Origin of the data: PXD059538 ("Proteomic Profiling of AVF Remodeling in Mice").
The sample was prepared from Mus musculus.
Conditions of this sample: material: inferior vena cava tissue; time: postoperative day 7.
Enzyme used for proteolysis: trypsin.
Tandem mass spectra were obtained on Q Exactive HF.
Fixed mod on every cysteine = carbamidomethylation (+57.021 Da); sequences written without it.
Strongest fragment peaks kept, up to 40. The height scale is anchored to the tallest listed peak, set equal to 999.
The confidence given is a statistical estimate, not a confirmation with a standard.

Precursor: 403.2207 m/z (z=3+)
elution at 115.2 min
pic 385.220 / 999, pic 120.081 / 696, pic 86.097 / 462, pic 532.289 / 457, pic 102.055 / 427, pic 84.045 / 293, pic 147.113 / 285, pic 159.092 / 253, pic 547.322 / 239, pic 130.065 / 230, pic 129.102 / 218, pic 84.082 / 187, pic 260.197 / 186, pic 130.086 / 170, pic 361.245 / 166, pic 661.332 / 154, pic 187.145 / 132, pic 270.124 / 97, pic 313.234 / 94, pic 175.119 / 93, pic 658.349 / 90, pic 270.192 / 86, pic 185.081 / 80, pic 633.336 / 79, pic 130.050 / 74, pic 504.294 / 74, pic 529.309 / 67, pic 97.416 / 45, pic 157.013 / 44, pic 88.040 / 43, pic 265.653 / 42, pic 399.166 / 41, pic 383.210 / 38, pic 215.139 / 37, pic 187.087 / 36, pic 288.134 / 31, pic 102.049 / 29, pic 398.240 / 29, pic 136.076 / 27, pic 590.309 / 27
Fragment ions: 84.045 -> imm. E-18, 84.082 -> imm. K-17, 86.097 -> imm. L/I, 88.040 -> imm. D, 102.055 -> imm. E, 120.081 -> imm. F, 129.102 -> y1-18, 130.086 -> y1-17, 147.113 -> y1, 159.092 -> imm. W, 187.145 -> internal TL-28, 215.139 -> internal TL, 260.197 -> y2, 265.653 -> y4-17^2+, 270.124 -> internal WT-18, 270.192 -> b2, 288.134 -> internal WT, 361.245 -> y3, 385.220 -> b3, 504.294 -> a4, 529.309 -> y4-18, 532.289 -> b4, 547.322 -> y4, 633.336 -> a5, 661.332 -> b5
Peptide call: RLDFEWTLK (prob. 99%)
PTMs: none
Elemental formula: C57H86N14O15
Error: +0.5 ppm
Intensity explained: 86%
Cleavages seen: 7 of 8
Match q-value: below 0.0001
From protein: Polyunsaturated fatty acid lipoxygenase ALOX12 (Alox12, P39655)
Location: 171-179
Observed mass: 1206.640 Da
Stretches of unproven order: R1-L2